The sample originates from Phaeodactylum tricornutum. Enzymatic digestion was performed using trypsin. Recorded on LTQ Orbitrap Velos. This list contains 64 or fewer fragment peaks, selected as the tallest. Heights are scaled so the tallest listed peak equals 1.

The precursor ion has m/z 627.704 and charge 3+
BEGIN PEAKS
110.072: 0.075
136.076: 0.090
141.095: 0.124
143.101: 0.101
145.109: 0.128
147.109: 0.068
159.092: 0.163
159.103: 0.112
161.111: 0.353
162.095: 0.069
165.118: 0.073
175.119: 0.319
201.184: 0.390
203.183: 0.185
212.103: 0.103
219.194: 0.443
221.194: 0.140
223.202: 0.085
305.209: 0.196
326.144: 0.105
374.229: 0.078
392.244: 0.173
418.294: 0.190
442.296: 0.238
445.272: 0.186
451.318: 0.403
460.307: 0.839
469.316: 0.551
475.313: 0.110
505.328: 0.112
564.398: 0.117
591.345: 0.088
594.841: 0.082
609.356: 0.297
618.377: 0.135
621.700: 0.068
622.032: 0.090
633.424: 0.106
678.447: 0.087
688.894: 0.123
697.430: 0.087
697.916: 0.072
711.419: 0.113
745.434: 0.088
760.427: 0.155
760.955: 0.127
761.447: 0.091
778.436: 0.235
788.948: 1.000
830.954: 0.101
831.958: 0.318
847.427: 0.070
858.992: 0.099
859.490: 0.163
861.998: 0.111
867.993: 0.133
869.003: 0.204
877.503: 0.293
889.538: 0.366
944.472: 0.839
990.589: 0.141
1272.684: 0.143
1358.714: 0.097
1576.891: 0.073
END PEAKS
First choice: (+304.21)-SLK(+304.21)PSNWVWR
Reliability: 99%
Modifications: an iTRAQ 8-plex tag on the N-terminus and an iTRAQ 8-plex tag on K3; Molecular formula: C74[13C]14H137N23[15N]2O20; Calculated mass: 1880.0882 Da; Matched intensity: 30%; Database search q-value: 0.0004; From protein: Pentacotripeptide-repeat region of PRORP domain-containing protein (PTTT1_LOCUS33289, A0A8J9X487); Position in protein: 306-315; Order not shown by the fragments: S5-N6
Annotated peaks: 159.092 = Imm-W, 175.119 = y1+, 392.244 = b1+, 460.307 = b3-H2O++, 469.316 = b3++, 505.328 = b2+, 618.377 = b6++, 621.700 = prec-H2O+++, 622.032 = prec-NH3+++, 688.894 = y8++, 711.419 = b7++, 745.434 = y9++, 760.955 = b8++, 847.427 = y6+, 944.472 = y7+